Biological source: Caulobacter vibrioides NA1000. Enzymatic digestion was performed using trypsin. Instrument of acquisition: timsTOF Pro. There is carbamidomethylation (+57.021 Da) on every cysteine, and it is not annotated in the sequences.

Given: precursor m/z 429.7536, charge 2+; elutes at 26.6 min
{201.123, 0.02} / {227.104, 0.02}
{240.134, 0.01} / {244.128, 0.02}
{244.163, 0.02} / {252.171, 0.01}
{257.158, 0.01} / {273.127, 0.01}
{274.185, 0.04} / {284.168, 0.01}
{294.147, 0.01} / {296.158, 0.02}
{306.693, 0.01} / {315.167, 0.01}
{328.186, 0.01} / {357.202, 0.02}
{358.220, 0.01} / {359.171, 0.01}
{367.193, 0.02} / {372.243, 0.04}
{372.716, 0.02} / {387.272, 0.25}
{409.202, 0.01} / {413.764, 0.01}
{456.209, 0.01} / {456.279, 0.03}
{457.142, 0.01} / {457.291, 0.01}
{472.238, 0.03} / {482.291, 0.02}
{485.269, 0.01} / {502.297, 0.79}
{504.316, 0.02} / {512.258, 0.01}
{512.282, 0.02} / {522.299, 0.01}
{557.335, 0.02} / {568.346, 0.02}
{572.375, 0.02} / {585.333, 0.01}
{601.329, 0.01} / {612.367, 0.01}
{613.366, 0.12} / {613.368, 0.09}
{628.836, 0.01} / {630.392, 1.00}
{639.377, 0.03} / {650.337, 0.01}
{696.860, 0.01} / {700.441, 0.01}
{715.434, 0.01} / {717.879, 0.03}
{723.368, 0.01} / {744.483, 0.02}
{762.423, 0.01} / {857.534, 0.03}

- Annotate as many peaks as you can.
  201.12	a2
244.13	int KD
257.16	y2-NH3
274.19	y2
306.69	y5-H2O 2+
328.19	int DLV
372.24	y6 2+
387.27	y3
456.28	int KDLV
472.24	b4
485.27	y4-NH3
502.30	y4
585.33	b5
613.37	y5-NH3
630.39	y5

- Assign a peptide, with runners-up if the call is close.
  DIKDLVR
Posterior probability: 0.99